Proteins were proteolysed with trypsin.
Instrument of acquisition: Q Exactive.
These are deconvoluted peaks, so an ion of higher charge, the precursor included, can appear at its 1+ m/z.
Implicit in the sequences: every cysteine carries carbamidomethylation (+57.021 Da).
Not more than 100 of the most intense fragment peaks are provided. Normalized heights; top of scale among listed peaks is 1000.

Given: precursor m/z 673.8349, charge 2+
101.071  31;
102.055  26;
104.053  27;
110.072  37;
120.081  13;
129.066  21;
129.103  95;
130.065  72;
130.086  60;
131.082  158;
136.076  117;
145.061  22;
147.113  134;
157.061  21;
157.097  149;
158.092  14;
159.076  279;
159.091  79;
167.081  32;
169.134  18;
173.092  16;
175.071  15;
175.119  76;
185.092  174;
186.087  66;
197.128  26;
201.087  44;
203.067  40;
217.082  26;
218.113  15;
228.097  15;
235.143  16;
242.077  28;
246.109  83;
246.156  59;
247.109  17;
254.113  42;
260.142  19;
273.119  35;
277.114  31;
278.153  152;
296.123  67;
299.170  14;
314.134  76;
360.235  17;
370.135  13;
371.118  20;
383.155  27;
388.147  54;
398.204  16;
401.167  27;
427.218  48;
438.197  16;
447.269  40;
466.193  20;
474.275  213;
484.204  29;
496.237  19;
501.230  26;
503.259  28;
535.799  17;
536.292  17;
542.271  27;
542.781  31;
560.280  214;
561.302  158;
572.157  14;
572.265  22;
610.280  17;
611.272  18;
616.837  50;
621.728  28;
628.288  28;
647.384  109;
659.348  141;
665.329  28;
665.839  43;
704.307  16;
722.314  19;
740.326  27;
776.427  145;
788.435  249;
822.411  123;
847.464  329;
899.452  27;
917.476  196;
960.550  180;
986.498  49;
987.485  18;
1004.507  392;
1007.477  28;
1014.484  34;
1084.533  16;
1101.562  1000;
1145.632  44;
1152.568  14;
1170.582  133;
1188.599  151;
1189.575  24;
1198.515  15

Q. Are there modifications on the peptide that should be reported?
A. No reportable modification.

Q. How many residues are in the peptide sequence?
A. Peptide length = 13 residues.

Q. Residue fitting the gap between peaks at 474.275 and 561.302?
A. Measured gap 87.027 versus residue mass 87.032: a match to serine (S).

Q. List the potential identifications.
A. SASPSELNSPVMK 99%

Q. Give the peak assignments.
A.
147.11  y_1 +K
278.15  y_2 +M
474.28  y_4 +PV
561.30  y_5 +S
788.44  y_7 +LN
917.48  y_8 +E
1004.51  y_9 +S
1101.56  y_10 +P
1188.60  y_11 +S
159.08  b_2 +SA
246.11  b_3 +S
129.10  y_1-H2O
130.09  y_1-NH3
260.14  y_2-H2O
986.50  y_9-H2O
987.49  y_9-NH3
1084.53  y_10-NH3
1170.58  y_11-H2O
228.10  b_3-H2O
131.08  a_2
218.11  a_3
157.10  internal SP-CO
167.08  internal SP-H2O
169.13  internal PV-CO
185.09  internal SP
197.13  internal PV
217.08  internal SE
296.12  internal PSE-H2O
314.13  internal PSE
398.20  internal NSPV
401.17  internal SPSE
427.22  internal PSEL
102.06  imm E
104.05  imm M